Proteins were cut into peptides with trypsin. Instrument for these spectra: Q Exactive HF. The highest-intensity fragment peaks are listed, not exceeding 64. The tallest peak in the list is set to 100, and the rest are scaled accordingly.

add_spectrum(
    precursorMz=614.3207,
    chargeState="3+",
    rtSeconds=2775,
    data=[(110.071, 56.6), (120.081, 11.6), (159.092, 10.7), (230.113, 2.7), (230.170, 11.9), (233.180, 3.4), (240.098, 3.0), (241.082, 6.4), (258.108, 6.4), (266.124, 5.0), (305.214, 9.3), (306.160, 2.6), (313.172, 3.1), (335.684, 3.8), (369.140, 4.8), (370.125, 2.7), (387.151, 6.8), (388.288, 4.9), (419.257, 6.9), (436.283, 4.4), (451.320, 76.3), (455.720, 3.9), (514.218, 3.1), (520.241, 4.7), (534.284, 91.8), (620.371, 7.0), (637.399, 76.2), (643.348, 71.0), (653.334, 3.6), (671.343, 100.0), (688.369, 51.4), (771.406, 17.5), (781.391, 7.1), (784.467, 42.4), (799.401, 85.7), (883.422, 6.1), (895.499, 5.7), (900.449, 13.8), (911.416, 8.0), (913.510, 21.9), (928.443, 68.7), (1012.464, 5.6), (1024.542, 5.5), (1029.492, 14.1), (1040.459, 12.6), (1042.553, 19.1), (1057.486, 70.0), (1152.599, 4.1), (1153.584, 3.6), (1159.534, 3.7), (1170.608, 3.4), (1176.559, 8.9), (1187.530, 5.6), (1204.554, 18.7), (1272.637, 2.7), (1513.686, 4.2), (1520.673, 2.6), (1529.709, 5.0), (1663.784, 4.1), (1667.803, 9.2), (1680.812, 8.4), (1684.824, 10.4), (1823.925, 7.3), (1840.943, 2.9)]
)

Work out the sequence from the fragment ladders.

The precursor is at m/z 614.3207, its charge is 3+, and its neutral mass is 1839.940 Da.

y series read C-terminus first; origin at water plus a proton (19.018):
y1 451.320: +432.302 = K(+304.21)
y2 637.399: +186.079 = W
y3 784.467: +147.068 = F
y4 913.510: +129.043 = E
y5 1042.553: +129.043 = E
y6 1170.608: +128.055 = Q
From the last y ion up to MH+: 670.34 = a stretch of undetermined residues

The b series goes from the N-terminus, and its starting value is a proton (1.007):
b1 419.257: +418.250 = N with the terminal +304.21
b2 534.284: +115.027 = D
b3 671.343: +137.059 = H
b4 799.401: +128.058 = Q
b5 928.443: +129.042 = E
b6 1057.486: +129.043 = E
b7 1204.554: +147.068 = F
The whole peptide (MH+ - H2O) lies 618.38 above the last b ion, matching possibly K(+304.21) + W

It matches (+304.21)-NDHQEEFWK(+304.21), which is 1839.940 Da by calculation.

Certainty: confident, 99%
Fragment annotation:
110.07 → H immonium
120.08 → F immonium
159.09 → W immonium
230.11 → internal QE-CO
240.10 → internal QE-H2O
258.11 → internal QE
266.12 → internal HQ
305.21 → cleaved tag
369.14 → internal QEE-H2O
387.15 → internal QEE
419.26 → b1
451.32 → y1
455.72 → b5-H2O++
520.24 → b6-H2O++
534.28 → b2
620.37 → y2-NH3
637.40 → y2
643.35 → a3
653.33 → b3-H2O
671.34 → b3
771.41 → a4
781.39 → b4-H2O
784.47 → y3
799.40 → b4
895.50 → y4-H2O
900.45 → a5
911.42 → b5-NH3
913.51 → y4
928.44 → b5
1024.54 → y5-H2O
1029.49 → a6
1040.46 → b6-NH3
1042.55 → y5
1057.49 → b6
1152.60 → y6-H2O
1153.58 → y6-NH3
1170.61 → y6
1176.56 → a7
1187.53 → b7-NH3
1204.55 → b7
1840.94 → prec